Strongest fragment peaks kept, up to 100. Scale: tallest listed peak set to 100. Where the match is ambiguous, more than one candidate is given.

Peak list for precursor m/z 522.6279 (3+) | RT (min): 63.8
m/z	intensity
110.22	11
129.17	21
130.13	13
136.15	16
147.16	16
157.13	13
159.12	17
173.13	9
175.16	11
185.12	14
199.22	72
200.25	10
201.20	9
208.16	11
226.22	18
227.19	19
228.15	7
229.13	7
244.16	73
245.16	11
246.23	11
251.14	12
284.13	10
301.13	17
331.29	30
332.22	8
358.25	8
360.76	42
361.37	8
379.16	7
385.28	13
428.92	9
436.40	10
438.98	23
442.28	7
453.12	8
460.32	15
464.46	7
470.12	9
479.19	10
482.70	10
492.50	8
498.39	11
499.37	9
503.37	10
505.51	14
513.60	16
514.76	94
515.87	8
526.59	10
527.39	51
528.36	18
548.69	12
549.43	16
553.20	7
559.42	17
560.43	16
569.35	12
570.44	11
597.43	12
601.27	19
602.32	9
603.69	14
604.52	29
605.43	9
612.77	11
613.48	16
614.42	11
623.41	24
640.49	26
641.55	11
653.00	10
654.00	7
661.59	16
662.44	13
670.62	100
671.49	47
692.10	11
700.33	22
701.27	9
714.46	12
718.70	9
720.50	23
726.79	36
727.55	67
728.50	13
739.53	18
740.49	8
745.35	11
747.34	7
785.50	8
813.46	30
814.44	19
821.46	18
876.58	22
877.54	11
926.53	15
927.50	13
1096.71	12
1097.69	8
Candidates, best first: {"LLDQGYHVIPVSPK": "confident"}
Modifications: none
Precursor mass error: +0.3 ppm
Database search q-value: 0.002
Neutral mass: 1564.862 Da
Residues whose order the peaks leave open: D3-Q4, G5-Y6, I9-V11
Assigned peaks: y1 147.16; y2 244.16; y3 331.29; y6 640.49; y7 739.53; y8 876.58; y8++ 438.98; y10 1096.71; y12++ 670.62; y13++ 726.79; b2 227.19; b8 926.53; y1-H2O 129.17; y2-H2O 226.22; y6-NH3 623.41; a2 199.22; a4 442.28; y5 or b5 527.39; imm(H) 110.22; imm(Y) 136.15; y6 isotope 641.55; y7 isotope 740.49; y8 isotope 877.54; y10 isotope 1097.69

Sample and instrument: Digestion of the proteins employed trypsin. Instrument = Orbitrap Fusion; fragmentation = HCD. Fragment masses are of low resolution, good to about 0.5 m/z.